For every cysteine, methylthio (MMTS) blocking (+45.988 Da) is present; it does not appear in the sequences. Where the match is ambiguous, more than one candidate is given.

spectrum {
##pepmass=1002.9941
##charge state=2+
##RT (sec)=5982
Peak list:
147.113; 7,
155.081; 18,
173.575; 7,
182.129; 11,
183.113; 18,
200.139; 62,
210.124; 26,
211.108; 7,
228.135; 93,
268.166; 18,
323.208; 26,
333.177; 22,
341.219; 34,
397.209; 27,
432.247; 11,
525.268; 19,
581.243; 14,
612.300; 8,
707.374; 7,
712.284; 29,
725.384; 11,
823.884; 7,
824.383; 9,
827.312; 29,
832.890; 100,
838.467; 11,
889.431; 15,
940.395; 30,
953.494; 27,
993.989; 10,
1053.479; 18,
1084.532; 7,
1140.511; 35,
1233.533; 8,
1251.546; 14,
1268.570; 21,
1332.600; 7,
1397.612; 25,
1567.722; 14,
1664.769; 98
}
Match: QVIPGLEQSLLDMCVGEK 0.99
Precursor error: +0.3 ppm
Explained intensity: 88%
Cleavages seen: 14 of 17
Marked peaks:
m/z 147.11: y1
m/z 155.08: int(PG)
m/z 200.14: a2
m/z 210.12: b2-H2O
m/z 211.11: b2-NH3
m/z 228.14: b2
m/z 268.17: int(IPG)
m/z 323.21: b3-H2O
m/z 333.18: y3
m/z 341.22: b3
m/z 397.21: int(PGLE)
m/z 432.25: y4
m/z 525.27: int(PGLEQ)
m/z 581.24: y5
m/z 612.30: int(PGLEQS)
m/z 712.28: y6
m/z 823.88: y15-H2O(2+)
m/z 824.38: y15-NH3(2+)
m/z 827.31: y7
m/z 832.89: y15(2+)
m/z 889.43: y16(2+)
m/z 940.40: y8
m/z 993.99: p-H2O(2+)
m/z 1053.48: y9
m/z 1140.51: y10
m/z 1251.55: y11-NH3
m/z 1268.57: y11
m/z 1397.61: y12
m/z 1567.72: y14
m/z 1664.77: y15

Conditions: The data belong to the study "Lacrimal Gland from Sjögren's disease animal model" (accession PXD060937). The sample analysed here came from Mus musculus. Sample details: material: lacrimal gland; strain: BALB/c; health: healthy control; time: 38 weeks of age; extract: urea lysate, S-Trap tryptic digest. Proteolytic enzyme: trypsin. The instrument in this experiment was Orbitrap Fusion ETD; ions were fragmented by HCD.